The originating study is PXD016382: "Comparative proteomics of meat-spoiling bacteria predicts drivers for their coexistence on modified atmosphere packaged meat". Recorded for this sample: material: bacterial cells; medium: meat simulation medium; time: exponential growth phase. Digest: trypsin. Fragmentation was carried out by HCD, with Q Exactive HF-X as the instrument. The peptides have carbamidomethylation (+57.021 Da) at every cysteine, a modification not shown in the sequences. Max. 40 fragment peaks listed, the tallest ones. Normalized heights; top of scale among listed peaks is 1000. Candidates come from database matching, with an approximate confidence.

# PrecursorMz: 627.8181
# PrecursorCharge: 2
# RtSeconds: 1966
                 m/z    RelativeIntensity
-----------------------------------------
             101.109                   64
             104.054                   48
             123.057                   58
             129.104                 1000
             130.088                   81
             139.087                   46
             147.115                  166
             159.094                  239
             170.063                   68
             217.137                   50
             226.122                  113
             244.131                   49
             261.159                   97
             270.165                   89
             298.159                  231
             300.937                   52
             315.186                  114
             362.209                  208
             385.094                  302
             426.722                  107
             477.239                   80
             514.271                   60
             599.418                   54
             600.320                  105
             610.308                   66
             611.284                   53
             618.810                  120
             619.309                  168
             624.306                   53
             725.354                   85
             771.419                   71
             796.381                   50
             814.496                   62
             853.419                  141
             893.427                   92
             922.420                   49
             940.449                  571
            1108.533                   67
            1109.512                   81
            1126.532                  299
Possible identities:
- KWSGATFDTNK - 0.99
Modified residues: none | Precursor mass error: +14.0 ppm | Explained intensity: 73% | Backbone bonds with an ion: 9 of 10 | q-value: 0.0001 | Measured neutral mass: 1253.622 Da
Explained peaks: a1 (101.109), y1-H2O (129.104), y1-NH3 (130.088), y1 (147.115), W immonium (159.094), y2-NH3 (244.131), y2 (261.159), b2-NH3 (298.159), b2 (315.186), y3 (362.209), y4 (477.239), prec-H2O++ (618.810), prec-NH3++ (619.309), y5 (624.306), y6 (725.354), y8 (853.419), b8 (893.427), y9 (940.449), b10 (1108.533), y10-NH3 (1109.512), y10 (1126.532)